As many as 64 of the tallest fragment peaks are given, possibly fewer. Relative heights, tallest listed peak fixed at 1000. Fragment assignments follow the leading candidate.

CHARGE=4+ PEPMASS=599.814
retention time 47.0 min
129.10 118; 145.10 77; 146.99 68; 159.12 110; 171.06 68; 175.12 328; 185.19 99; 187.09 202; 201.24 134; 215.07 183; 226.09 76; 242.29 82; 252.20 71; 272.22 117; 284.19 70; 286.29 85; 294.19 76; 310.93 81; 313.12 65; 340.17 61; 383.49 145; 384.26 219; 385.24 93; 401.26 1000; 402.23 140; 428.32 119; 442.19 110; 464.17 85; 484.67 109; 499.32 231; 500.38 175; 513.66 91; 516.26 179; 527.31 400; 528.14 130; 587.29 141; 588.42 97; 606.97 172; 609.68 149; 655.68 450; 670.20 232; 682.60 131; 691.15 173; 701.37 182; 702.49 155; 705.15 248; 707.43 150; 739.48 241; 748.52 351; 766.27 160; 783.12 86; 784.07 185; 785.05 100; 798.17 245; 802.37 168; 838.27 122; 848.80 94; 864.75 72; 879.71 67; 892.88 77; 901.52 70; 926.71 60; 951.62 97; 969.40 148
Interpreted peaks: a1 at 129.10, y1 at 175.12, y3^2 at 201.24, y5^2 at 294.19, y3 at 401.26, y3 13C at 402.23, b4 at 428.32, y4 at 516.26, b5 at 527.31, b5 13C at 528.14, y5 at 587.29, b12^2 at 655.68, y6 at 701.37, b13^2 at 705.15, b14-H2O^2 at 739.48, b14^2 at 748.52, y14-H2O^2 at 784.07, b15^2 at 798.17, y7 at 802.37, b16^2 at 848.80, y8 at 901.52
ID: RGITVLGDRPPM(ox)VSVTNADPER (confident)
Modifications: oxidation on M12
Chemical formula: C100H170N32O34S
Theoretical neutral mass: 2395.2278 Da
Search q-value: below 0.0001
Measured neutral mass: 2395.227 Da

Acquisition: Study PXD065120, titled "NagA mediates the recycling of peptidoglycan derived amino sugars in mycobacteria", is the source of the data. Sample origin: Mycolicibacterium smegmatis. Sample details: material: whole cells; medium: Middlebrook 7H9; time: mid-exponential phase (OD600 0.8); genotype: wild type. Protease for the digest: trypsin. The measurements were made on Orbitrap Fusion. Low-resolution MS/MS; allow 0.5 m/z on fragment masses.